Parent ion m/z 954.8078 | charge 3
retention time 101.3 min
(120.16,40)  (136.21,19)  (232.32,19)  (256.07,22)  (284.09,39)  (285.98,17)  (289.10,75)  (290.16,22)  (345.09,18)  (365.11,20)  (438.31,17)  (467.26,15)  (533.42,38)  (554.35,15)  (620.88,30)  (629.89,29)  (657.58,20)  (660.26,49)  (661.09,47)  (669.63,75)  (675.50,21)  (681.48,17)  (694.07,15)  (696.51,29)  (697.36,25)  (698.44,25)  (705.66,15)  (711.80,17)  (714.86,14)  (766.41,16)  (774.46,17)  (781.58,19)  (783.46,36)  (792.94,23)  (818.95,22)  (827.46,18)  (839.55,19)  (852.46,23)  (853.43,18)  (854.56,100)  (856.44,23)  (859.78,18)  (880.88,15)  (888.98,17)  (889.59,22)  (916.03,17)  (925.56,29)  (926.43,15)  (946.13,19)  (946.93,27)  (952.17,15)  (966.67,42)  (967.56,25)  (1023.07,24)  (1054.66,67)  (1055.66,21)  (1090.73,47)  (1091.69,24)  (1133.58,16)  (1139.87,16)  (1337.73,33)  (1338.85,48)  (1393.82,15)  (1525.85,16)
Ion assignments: 120.16 (immonium F), 136.21 (immonium Y), 232.32 (y2), 289.10 (y3), 533.42 (y5), 620.88 (y11 2+), 669.63 (y12 2+), 696.51 (y6), 766.41 (y7-NH3), 783.46 (y7), 854.56 (y8), 1054.66 (y10), 1055.66 (y10 M+1), 1090.73 (b11), 1091.69 (b11 M+1), 1337.73 (y12), 1525.85 (b15)
Candidates:
* GALPHETTLLGFC[+57.0215]GAPWTVASYMIGGR (high)
Modifications: carbamidomethylation on C13
Elemental formula: C129H196N34O36S2
Calculated mass: 2861.3993 Da
Precursor mass error: +0.8 ppm
Share of listed intensity explained: 40%
Source protein: Uroporphyrinogen decarboxylase (hemE, A0AAX3WLZ1)
Residues: 141-167
Species: Methylorubrum extorquens
Stretches of unproven order: G1-G11, F12-A15, T18-V19, M23-I24, G26-R27

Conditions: Species: Methylorubrum extorquens PA1. Sample conditions: strain: PA1; material: bacterial cells. The proteins were cleaved with trypsin. Spectra from Orbitrap Fusion, fragmentation method HCD. Low-resolution MS/MS; allow 0.5 m/z on fragment masses.